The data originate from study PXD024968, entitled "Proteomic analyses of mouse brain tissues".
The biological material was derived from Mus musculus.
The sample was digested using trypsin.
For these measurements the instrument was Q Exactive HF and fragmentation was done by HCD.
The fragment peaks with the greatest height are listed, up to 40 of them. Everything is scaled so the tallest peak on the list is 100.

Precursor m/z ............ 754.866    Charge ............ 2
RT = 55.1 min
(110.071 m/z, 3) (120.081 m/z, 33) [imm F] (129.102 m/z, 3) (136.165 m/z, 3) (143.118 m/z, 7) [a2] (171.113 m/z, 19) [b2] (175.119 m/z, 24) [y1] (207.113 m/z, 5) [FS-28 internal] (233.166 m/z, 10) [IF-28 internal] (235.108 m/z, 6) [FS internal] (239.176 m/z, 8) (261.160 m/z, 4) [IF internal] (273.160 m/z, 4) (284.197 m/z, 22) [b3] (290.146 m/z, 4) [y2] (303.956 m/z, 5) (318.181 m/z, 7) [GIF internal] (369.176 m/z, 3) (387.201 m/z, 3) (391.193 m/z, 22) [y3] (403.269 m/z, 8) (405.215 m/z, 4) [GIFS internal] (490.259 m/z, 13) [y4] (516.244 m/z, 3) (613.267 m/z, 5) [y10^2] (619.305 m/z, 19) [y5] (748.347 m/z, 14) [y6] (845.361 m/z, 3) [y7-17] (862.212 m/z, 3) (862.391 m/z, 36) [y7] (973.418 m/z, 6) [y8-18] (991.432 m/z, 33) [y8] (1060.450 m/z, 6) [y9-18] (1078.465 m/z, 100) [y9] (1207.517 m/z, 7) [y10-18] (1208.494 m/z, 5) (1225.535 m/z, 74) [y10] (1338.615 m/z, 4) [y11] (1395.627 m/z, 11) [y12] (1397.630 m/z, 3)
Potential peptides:
- IGIFSENEEVTDR (confidence 99%)
PTMs: none
Chemical formula: C64H101N17O25
Explained intensity: 90%
Bond coverage: 12 of 12
Observed mass: 1507.717 Da
Residues the ladder does not order: none